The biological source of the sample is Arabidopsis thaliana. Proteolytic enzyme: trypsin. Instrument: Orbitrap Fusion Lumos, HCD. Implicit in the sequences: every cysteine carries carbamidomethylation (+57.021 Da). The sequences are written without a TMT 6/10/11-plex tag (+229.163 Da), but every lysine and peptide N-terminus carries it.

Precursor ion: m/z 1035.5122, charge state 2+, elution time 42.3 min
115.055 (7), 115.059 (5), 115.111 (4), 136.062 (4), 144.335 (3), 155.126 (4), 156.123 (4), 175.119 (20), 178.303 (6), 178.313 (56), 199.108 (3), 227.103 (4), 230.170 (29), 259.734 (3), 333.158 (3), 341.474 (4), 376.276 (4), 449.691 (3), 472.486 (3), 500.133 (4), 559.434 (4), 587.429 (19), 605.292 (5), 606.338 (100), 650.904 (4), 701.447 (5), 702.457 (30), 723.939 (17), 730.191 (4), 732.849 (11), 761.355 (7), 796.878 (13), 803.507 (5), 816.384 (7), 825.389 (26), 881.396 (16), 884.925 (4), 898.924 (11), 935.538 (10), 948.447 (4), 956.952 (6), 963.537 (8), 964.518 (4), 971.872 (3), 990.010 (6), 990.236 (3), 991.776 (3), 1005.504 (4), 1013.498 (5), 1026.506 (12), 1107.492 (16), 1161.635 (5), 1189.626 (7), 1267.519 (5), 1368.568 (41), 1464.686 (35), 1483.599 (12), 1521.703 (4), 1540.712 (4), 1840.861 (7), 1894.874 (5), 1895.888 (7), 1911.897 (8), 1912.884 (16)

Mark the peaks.
606.338 is y6+, 1368.568 is y12+, 1464.686 is b8+, 702.457 is b2+, 230.170 is tag ion, 825.389 is b11++, 175.119 is y1+, 587.429 is b1+, 1107.492 is y10+, 881.396 is y8+, 796.878 is b10++, 1026.506 is prec-H2O++, 1483.599 is y13+, 898.924 is b12++, 732.849 is b8++, 935.538 is a4+, 963.537 is b4+, 1189.626 is b6+, 761.355 is b9++, 816.384 is b11-H2O++, 1267.519 is y11+, 1161.635 is a6+, 803.507 is b3+, 559.434 is a1+, 1521.703 is b9+, 227.103 is PE internal, 199.108 is PE-CO internal, 333.158 is GAGF internal

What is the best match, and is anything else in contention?
- KDTCPECDGAGFVR (99%)